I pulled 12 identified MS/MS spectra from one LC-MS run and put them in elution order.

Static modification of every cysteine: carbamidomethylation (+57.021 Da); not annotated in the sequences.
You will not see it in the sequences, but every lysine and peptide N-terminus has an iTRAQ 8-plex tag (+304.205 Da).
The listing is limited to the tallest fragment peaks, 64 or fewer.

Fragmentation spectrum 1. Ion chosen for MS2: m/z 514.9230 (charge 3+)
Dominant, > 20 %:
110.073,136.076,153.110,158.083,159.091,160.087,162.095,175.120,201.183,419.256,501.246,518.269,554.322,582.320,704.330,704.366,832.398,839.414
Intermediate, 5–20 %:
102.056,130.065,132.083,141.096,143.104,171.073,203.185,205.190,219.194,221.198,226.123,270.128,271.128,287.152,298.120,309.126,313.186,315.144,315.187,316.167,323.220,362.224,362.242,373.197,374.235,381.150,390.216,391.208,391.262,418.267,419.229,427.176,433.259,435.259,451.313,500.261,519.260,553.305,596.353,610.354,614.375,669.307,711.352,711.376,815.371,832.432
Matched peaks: [(419.256, "b1"), (136.076, "immonium Y"), (159.091, "immonium W"), (518.269, "y4"), (175.120, "y1"), (832.398, "y6"), (554.322, "a2"), (501.246, "y4-NH3"), (582.320, "b2"), (839.414, "b4"), (711.352, "b3"), (390.216, "y3"), (815.371, "y6-NH3"), (287.152, "internal QW-CO"), (315.144, "internal QW"), (102.056, "immonium E"), (391.262, "a1"), (500.261, "y4-H2O")]
Top hit: NYEQWQSQR
Confidence: firm
Other candidates: nothing close
Theoretical neutral mass: 1541.7530 Da
Precursor error: -3.7 ppm
Share of listed intensity explained: 46%
Backbone bonds with an ion: 7 of 8
Residues whose order the peaks leave open: S7-Q8

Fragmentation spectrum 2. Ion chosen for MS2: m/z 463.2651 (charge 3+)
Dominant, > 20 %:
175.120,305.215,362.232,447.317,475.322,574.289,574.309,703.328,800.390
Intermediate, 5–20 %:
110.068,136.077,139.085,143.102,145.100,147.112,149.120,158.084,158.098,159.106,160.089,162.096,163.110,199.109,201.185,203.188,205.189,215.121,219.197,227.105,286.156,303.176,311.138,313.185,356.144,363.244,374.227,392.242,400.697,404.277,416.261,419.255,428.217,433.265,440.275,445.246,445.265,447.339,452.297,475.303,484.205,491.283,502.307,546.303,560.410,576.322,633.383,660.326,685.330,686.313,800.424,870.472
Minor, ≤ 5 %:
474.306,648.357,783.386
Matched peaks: [(362.232, "b1"), (475.322, "b2"), (800.390, "y7"), (175.120, "y1"), (447.317, "a2"), (574.289, "y5"), (703.328, "y6"), (445.246, "y4"), (685.330, "y6-H2O"), (356.144, "internal PEE"), (484.205, "internal PEEQ"), (428.217, "y4-NH3"), (400.697, "y7^2"), (560.410, "a3"), (686.313, "y6-NH3")]
Top hit: GLIPEEQAAR
Confidence: firm
Other candidates: nothing close
Theoretical neutral mass: 1386.7774 Da
Precursor error: -2.8 ppm
Share of listed intensity explained: 45%
Backbone bonds with an ion: 7 of 9
Residues whose order the peaks leave open: Q7-A9

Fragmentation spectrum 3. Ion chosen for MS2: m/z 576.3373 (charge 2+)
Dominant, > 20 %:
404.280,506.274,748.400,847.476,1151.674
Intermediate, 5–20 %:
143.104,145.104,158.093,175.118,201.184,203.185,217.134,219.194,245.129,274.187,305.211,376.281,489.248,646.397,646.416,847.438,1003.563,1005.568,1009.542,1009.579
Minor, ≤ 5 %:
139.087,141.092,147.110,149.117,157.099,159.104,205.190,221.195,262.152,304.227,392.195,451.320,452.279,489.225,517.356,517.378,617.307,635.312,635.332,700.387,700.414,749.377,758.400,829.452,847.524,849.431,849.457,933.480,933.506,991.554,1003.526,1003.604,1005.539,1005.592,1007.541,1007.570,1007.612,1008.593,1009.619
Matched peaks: [(1151.674, "p"), (506.274, "y4"), (748.400, "y6"), (404.280, "b1"), (175.118, "y1"), (646.416, "b3"), (305.211, "whole tag"), (489.248, "y4-NH3"), (245.129, "y2-NH3"), (158.093, "y1-NH3"), (376.281, "a1"), (517.356, "b2"), (635.312, "y5"), (262.152, "y2"), (617.307, "y5-H2O"), (392.195, "y3-NH3")]
Top hit: VIEPFSR
Confidence: firm
Other candidates: nothing close
Theoretical neutral mass: 1150.6653 Da
Precursor error: -4.6 ppm
Share of listed intensity explained: 50%
Backbone bonds with an ion: 5 of 6
Residues whose order the peaks leave open: P4-F5

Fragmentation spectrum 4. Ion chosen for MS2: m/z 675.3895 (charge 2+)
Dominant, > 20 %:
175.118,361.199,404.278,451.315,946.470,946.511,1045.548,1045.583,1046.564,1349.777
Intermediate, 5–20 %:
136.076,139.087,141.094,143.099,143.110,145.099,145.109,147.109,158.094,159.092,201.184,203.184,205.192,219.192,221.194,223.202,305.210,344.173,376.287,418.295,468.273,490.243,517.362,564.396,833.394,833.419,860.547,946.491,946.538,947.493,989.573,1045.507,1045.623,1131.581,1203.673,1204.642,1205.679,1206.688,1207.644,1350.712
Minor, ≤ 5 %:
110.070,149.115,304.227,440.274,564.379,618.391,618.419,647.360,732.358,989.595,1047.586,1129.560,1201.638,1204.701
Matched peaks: [(361.199, "y2"), (404.278, "b1"), (175.118, "y1"), (833.419, "y6"), (159.092, "immonium W"), (305.210, "whole tag"), (517.362, "b2"), (490.243, "y3"), (989.573, "b6"), (344.173, "y2-NH3"), (860.547, "b5"), (946.491, "y7"), (376.287, "a1"), (158.094, "y1-NH3"), (618.419, "b3"), (732.358, "y5")]
Top hit: VLTLEEWR
Confidence: firm
Other candidates: nothing close
Theoretical neutral mass: 1348.7658 Da
Precursor error: -1.0 ppm
Share of listed intensity explained: 28%
Backbone bonds with an ion: 6 of 7
Residues whose order the peaks leave open: L4-E5

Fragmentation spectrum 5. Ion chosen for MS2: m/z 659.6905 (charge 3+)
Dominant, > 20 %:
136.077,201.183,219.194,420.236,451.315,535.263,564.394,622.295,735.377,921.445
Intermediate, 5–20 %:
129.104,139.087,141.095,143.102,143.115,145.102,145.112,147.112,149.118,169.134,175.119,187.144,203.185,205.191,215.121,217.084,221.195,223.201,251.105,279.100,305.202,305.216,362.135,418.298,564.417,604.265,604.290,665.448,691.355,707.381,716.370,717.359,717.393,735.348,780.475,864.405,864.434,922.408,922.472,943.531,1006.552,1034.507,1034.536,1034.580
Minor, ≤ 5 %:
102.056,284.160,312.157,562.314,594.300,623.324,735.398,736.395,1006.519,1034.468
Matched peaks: [(921.445, "b6"), (451.315, "y1"), (622.295, "b3"), (535.263, "b2"), (136.077, "immonium Y"), (420.236, "b1"), (735.377, "b4"), (564.394, "y2"), (1034.536, "b7"), (864.434, "b5"), (604.290, "b3-H2O"), (665.448, "y3"), (780.475, "y4"), (707.381, "a4"), (943.531, "y5"), (717.359, "b4-H2O"), (594.300, "a3"), (102.056, "immonium E")]
Top hit: DDSIEGIYDTLK
Confidence: firm
Other candidates: nothing close
Theoretical neutral mass: 1976.0564 Da
Precursor error: -3.4 ppm
Share of listed intensity explained: 57%
Backbone bonds with an ion: 11 of 11
Residues whose order the peaks leave open: none

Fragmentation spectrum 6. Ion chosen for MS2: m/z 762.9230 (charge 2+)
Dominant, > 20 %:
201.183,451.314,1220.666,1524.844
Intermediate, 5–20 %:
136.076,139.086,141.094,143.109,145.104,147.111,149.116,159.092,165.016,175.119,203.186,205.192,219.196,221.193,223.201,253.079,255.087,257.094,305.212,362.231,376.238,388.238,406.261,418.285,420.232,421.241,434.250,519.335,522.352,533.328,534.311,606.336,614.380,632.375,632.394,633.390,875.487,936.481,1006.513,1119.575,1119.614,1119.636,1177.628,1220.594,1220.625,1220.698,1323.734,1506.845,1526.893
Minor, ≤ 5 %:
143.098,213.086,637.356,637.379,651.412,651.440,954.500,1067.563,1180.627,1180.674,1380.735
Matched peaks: [(1220.625, "b8-NH3"), (305.212, "whole tag"), (175.119, "y1"), (632.375, "b3-H2O"), (406.261, "b1"), (1119.614, "y9"), (875.487, "y7"), (519.335, "b2"), (1006.513, "y8")]
Top hit: TLMNTIMQLR
Confidence: good
Other candidates: nothing close
Theoretical neutral mass: 1523.8471 Da
Precursor error: -10.2 ppm
Share of listed intensity explained: 14%
Backbone bonds with an ion: 4 of 9
Residues whose order the peaks leave open: N4-L9

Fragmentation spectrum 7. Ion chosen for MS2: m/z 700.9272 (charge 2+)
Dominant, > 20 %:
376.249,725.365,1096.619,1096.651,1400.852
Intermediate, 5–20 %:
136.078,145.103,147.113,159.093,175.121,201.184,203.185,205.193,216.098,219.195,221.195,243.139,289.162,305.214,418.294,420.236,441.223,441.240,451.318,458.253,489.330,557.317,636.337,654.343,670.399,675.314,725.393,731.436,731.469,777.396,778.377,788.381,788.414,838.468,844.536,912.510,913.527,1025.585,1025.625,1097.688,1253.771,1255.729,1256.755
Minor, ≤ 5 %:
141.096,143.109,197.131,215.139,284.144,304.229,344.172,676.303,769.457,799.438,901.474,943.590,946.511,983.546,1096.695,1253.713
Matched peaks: [(1400.852, "p"), (376.249, "b1"), (175.121, "y1"), (1025.625, "y8"), (458.253, "y3"), (441.223, "y3-NH3"), (489.330, "b2"), (670.399, "y5"), (844.536, "b5"), (731.469, "b4"), (305.214, "whole tag"), (159.093, "immonium W"), (557.317, "y4"), (799.438, "y6"), (344.172, "y2-NH3")]
Top hit: ALLELVPWR
Confidence: firm
Other candidates: nothing close
Theoretical neutral mass: 1399.8494 Da
Precursor error: -6.8 ppm
Share of listed intensity explained: 38%
Backbone bonds with an ion: 7 of 8
Residues whose order the peaks leave open: P7-W8

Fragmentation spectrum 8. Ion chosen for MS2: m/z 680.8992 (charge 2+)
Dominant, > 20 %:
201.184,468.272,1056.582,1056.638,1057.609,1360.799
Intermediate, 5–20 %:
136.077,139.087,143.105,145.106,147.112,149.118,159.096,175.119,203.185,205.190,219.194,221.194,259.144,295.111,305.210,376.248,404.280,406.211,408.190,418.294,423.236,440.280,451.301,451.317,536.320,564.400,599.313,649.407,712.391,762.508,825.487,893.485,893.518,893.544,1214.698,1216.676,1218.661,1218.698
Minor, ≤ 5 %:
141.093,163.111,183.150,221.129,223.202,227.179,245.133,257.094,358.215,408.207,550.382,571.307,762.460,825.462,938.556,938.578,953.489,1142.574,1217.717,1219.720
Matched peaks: [(1360.799, "p"), (468.272, "b1"), (893.518, "y7"), (175.119, "y1"), (599.313, "b2"), (712.391, "b3"), (825.487, "b4"), (649.407, "y5"), (536.320, "y4"), (406.211, "y3-NH3"), (259.144, "y2-NH3"), (136.077, "immonium Y"), (440.280, "a1"), (423.236, "y3"), (358.215, "internal MIL"), (938.578, "b5")]
Top hit: YMILLFTR
Confidence: firm
Other candidates: nothing close
Theoretical neutral mass: 1359.7891 Da
Precursor error: -3.9 ppm
Share of listed intensity explained: 36%
Backbone bonds with an ion: 6 of 7
Residues whose order the peaks leave open: F6-T7

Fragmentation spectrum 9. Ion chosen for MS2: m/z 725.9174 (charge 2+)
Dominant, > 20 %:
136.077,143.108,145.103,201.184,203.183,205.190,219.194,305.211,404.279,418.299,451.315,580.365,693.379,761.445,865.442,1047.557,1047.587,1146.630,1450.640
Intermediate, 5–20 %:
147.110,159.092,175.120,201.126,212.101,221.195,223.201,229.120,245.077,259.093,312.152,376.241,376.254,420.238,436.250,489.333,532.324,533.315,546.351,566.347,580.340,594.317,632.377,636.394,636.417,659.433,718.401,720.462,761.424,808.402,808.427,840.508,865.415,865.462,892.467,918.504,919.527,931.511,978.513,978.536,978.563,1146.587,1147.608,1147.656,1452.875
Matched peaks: [(305.211, "whole tag"), (404.279, "b1"), (1047.557, "y8"), (533.315, "b2"), (175.120, "y1"), (919.527, "b5"), (159.092, "immonium W"), (918.504, "y7"), (718.401, "y5"), (532.324, "y4")]
Top hit: VESLWPIFR
Confidence: good
Other candidates: nothing close
Theoretical neutral mass: 1449.8287 Da
Precursor error: -5.8 ppm
Share of listed intensity explained: 15%
Backbone bonds with an ion: 5 of 8
Residues whose order the peaks leave open: S3-L4, P6-F8

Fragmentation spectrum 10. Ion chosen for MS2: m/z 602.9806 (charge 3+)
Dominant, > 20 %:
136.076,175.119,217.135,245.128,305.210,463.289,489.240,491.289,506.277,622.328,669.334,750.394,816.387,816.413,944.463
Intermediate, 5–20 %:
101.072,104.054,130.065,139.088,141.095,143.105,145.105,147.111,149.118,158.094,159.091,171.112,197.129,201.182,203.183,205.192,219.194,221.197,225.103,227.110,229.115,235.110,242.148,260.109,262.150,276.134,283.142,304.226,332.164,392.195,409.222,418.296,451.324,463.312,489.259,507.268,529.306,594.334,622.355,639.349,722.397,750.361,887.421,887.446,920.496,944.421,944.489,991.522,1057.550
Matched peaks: [(491.289, "b1"), (506.277, "y4"), (944.463, "y8"), (136.076, "immonium Y"), (750.394, "b3"), (622.328, "b2"), (669.334, "y5"), (489.240, "y4-NH3"), (245.128, "y2-NH3"), (463.289, "a1"), (175.119, "y1"), (816.413, "y6"), (104.054, "immonium M"), (920.496, "b5"), (409.222, "y3"), (332.164, "internal PFS"), (276.134, "internal GAF"), (1057.550, "y9"), (159.091, "immonium W"), (260.109, "internal MQ"), (158.094, "y1-NH3"), (242.148, "internal QL"), (594.334, "a2"), (392.195, "y3-NH3"), (262.150, "y2"), (171.112, "internal LG"), (235.110, "internal FS"), (101.072, "immonium Q"), (887.446, "y7"), (722.397, "a3"), (991.522, "b6")]
Top hit: WMQLGAFYPFSR
Confidence: firm
Other candidates: nothing close
Theoretical neutral mass: 1805.9230 Da
Precursor error: -1.7 ppm
Share of listed intensity explained: 66%
Backbone bonds with an ion: 11 of 11
Residues whose order the peaks leave open: none

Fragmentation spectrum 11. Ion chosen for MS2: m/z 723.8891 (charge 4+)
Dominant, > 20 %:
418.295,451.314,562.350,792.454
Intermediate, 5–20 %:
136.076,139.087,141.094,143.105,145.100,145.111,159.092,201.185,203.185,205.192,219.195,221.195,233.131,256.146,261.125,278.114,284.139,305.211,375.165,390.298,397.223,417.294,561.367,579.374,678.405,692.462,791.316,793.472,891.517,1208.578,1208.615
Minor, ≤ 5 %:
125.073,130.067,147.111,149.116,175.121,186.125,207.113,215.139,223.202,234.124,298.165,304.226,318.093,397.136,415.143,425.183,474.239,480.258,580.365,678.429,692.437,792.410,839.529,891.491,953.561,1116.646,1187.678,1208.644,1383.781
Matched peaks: [(418.295, "b1"), (451.314, "y1"), (792.454, "b4"), (562.350, "y2-NH3"), (284.139, "internal PW"), (305.211, "whole tag"), (136.076, "immonium Y"), (375.165, "internal PYN"), (579.374, "y2"), (256.146, "internal PW-CO"), (692.462, "y3"), (390.298, "a1"), (159.092, "immonium W"), (678.405, "b3"), (561.367, "y2-H2O"), (278.114, "internal YN"), (397.223, "internal PWL"), (1208.615, "b8"), (891.517, "b5"), (261.125, "internal PY"), (953.561, "y5"), (839.529, "y4"), (891.491, "y12-H2O^2"), (318.093, "internal SDD"), (1116.646, "y6"), (1383.781, "y9-H2O"), (1187.678, "y7"), (215.139, "internal LT"), (415.143, "internal SDDP"), (425.183, "internal YNF")]
Top hit: LPYNVSDDPWLTAYNFLQK
Confidence: firm
Other candidates: nothing close
Theoretical neutral mass: 2891.5319 Da
Precursor error: -1.6 ppm
Share of listed intensity explained: 69%
Backbone bonds with an ion: 12 of 18
Residues whose order the peaks leave open: P2-Y3, S6-D8, P9-T12

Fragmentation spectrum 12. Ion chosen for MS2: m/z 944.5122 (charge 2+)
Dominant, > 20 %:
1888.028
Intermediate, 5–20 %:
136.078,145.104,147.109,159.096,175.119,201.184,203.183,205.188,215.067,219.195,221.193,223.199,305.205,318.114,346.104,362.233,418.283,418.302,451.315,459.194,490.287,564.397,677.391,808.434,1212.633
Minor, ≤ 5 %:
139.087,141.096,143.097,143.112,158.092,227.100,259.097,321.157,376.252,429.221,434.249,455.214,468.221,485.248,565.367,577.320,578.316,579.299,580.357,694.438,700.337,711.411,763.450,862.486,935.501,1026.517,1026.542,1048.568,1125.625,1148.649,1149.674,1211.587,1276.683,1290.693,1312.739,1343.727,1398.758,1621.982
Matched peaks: [(1888.028, "p"), (175.119, "y1"), (490.287, "b2"), (362.233, "b1"), (136.078, "immonium Y"), (1212.633, "y9"), (485.248, "y3"), (1048.568, "b7"), (711.411, "y5"), (577.320, "b3"), (1026.542, "y7"), (862.486, "b6"), (1125.625, "y8"), (321.157, "y2-NH3"), (1398.758, "y11"), (468.221, "y3-NH3"), (158.092, "y1-NH3"), (935.501, "p-H2O^2"), (1290.693, "b9")]
Top hit: GQSVSVWELLFYR
Confidence: firm
Other candidates: nothing close
Theoretical neutral mass: 1887.0197 Da
Precursor error: -5.2 ppm
Share of listed intensity explained: 41%
Backbone bonds with an ion: 11 of 12
Residues whose order the peaks leave open: F11-Y12

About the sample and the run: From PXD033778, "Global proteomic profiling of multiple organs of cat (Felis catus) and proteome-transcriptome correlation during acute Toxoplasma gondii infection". Species of origin: Felis catus. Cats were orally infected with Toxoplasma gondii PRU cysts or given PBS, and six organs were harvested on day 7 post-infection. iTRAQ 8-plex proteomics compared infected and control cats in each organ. Recorded for this sample: time: 7 days post-infection. Enzyme: trypsin. Acquisition instrument: TripleTOF 5600.